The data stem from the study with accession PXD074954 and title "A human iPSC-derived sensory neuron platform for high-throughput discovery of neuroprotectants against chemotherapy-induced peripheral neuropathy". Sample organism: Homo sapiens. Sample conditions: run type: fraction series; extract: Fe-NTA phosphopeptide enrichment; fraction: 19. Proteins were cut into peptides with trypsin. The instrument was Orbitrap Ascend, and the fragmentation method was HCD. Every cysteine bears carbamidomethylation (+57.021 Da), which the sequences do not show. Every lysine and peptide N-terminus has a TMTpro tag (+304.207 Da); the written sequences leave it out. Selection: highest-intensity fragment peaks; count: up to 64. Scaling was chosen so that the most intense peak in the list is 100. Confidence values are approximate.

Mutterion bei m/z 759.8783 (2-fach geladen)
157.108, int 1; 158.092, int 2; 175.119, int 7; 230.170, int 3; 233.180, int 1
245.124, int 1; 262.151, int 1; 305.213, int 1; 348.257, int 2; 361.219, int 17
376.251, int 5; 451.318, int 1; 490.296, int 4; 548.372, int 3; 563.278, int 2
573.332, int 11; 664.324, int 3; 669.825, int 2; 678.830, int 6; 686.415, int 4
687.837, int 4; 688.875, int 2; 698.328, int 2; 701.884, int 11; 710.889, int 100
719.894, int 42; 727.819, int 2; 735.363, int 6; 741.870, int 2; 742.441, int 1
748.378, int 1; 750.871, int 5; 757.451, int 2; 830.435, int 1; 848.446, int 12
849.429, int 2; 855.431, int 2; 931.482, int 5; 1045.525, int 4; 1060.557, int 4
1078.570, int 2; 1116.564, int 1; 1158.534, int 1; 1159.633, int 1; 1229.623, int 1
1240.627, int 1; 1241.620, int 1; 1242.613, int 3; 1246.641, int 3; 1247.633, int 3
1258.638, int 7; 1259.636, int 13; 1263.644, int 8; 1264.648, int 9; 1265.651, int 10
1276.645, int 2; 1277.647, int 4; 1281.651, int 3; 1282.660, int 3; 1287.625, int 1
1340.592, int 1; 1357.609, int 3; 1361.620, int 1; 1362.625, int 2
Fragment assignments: 175.119 y1, 262.151 y2, 361.219 y3, 563.278 y5, 664.324 y6, 735.363 y7, 848.446 y8, 376.251 b1, 490.296 b2, 855.431 b5, 1158.534 b8, 157.108 y1-H2O, 158.092 y1-NH3, 245.124 y2-NH3, 830.435 y8-H2O, 931.482 y9-H3PO4, 1045.525 y10-H3PO4, 573.332 b3-H3PO4, 686.415 b4-H3PO4, 757.451 b5-H3PO4, 1060.557 b8-H3PO4, 1159.633 b9-H3PO4, 348.257 a1, 710.889 precursor-H3PO4^2, 750.871 precursor-H2O^2, 305.213 tag ion
Candidates, best first:
  ANT[+79.9663]LATSDVSR (99%)
Calculated monoisotopic mass: 1517.7411 Da
Error: +0.6 ppm
Bonds covered: 9 of 10
Protein match: M-phase phosphoprotein 9 (MPHOSPH9, Q99550)
Residues: 818-828
Protein's organism: Homo sapiens
Measured neutral mass: 1517.742 Da
Residues whose order the peaks leave open: S7-D8